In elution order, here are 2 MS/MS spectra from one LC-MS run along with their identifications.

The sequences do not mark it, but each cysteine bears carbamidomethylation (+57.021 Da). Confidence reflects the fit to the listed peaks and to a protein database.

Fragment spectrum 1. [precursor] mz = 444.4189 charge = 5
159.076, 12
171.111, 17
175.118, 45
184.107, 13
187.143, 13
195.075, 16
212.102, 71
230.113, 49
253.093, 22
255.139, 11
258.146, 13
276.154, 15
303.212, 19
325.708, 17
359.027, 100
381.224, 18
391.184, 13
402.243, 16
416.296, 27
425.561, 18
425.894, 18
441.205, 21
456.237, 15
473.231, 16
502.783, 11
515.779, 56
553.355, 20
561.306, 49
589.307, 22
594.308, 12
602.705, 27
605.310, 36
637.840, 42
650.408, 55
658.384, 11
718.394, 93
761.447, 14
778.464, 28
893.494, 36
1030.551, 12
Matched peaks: 175.118: y1 +R | 303.212: y2 +K | 416.296: y3 +L | 553.355: y4 +H | 650.408: y5 +P | 325.708: y5++ | 778.464: y6 +Q | 893.494: y7 +D | 1030.551: y8 +H | 515.779: y8++ | 589.307: y9++ +F | 637.840: y10++ +P | 425.561: y10+++ | 230.113: b2 +TQ | 441.205: b4 +PN | 381.224: y6-NH3++ | 212.102: b2-H2O | 253.093: internal HD | 425.894: y10+++ isotope
Leading candidate: TQPNLDNCPFHDQPHLKR at M+1 (90%)

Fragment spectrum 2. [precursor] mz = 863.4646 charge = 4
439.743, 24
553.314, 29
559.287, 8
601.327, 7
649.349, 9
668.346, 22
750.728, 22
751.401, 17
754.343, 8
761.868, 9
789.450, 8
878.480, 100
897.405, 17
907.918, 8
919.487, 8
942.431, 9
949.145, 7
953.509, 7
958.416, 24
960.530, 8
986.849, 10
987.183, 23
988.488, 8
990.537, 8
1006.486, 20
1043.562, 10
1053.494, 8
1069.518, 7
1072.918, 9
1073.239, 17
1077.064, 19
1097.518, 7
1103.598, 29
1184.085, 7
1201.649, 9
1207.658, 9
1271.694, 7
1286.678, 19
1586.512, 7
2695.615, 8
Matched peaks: 553.314: y4 | 668.346: y5 +D | 878.480: y7 +PL | 439.743: y7++ | 1103.598: y9 +PQ | 649.349: y11++ +PP | 986.849: y27+++ | 1043.562: y29+++ +GI | 1077.064: b21++ | 750.728: b22+++ +P | 1286.678: b25++ +PPQ | 987.183: y27+++ isotope
Leading candidate: FSSGITGCVKNLVLHSARPGAPPPQPLDLQHR at M+1 (85%)

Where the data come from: The sample material stems from Homo sapiens. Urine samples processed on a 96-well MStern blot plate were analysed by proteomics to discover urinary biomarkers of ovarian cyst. The sample: material: urine; method: MStern blot, Q Exactive, 75 min gradient, DDA. The proteins were cleaved with trypsin. Note that fragmentation was by HCD.